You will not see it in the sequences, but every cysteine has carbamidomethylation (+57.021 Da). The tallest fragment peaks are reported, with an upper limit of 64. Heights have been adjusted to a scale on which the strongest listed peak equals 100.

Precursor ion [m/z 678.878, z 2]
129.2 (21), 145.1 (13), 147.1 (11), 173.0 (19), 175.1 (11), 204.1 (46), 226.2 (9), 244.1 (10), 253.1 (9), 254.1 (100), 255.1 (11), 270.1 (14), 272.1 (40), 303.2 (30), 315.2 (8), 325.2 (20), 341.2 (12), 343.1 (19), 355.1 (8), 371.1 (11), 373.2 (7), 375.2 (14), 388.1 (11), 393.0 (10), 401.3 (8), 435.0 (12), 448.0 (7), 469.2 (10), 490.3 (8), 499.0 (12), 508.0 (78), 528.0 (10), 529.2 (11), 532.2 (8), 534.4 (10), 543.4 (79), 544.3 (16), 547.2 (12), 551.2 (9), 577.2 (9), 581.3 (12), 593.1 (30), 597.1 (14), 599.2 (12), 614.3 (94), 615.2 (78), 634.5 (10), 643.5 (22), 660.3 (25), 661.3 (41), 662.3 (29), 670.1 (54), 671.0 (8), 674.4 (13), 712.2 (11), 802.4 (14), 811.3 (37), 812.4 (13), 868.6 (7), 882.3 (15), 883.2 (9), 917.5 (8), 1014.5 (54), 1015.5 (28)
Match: ATVAPDKKQDVGK, probability 99%
PTMs: none
Matched intensity: 54%
Bonds covered: 11 of 12
Protein match: Bifunctional glutamate/proline--tRNA ligase (Eprs1, Q8CGC7)
Labelled peaks:
b3-H2O 254.1
y10++ 543.4
y9++ 508.0
p-H2O++ 670.1
y9 1014.5
y2 204.1
b3 272.1
b8 811.3
y3 303.2
y11++ 593.1
y9 isotope 1015.5
y12++ 643.5
b4-H2O 325.2
b2 173.0
b4 343.1
y7 802.4
b8 isotope 812.4
y6 674.4
y1 147.1
y5-NH3 529.2
a3 244.1
y8 917.5
a4 315.2
y4-NH3 401.3

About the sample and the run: Organism: Mus musculus. Experimental condition: material: foetal testis; time: embryonic day 16.5; genotype: Spocd1 HA-tagged (Spocd1HA/+); treatment: benzonase; extract: anti-HA immunoprecipitation. Proteins were digested with trypsin. Instrument: Orbitrap Fusion Lumos, HCD. Fragment masses are of low resolution, good to about 0.5 m/z.